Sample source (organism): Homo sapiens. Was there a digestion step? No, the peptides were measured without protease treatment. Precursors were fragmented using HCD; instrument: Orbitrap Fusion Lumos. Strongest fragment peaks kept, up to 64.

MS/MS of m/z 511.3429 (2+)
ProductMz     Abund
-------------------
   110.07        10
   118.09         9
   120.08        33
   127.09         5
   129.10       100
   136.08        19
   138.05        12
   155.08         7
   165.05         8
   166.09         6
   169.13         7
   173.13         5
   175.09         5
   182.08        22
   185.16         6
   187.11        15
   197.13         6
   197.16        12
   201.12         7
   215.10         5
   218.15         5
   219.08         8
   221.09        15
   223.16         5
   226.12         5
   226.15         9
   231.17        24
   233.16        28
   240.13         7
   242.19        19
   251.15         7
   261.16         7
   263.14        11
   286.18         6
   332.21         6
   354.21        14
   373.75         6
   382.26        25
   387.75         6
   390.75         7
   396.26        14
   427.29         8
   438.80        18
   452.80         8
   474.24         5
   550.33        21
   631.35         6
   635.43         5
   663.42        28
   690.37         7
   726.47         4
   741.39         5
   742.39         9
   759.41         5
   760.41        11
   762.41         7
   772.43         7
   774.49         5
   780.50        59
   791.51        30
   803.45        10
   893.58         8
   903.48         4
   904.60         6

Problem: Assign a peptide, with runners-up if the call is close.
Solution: KLPKQPVIV
Conf.: confident, 99%

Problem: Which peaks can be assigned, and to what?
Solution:
  118.09 y1
  231.17 y2
  427.29 y4
  780.50 y7
  390.75 y7++
  893.58 y8
  242.19 b2
  791.51 b7
  396.26 b7++
  904.60 b8
  452.80 b8++
  774.49 b7-NH3
  387.75 b7-NH3++
  354.21 internal-PKQ
  550.33 internal-PKQPV
  663.42 internal-PKQPVI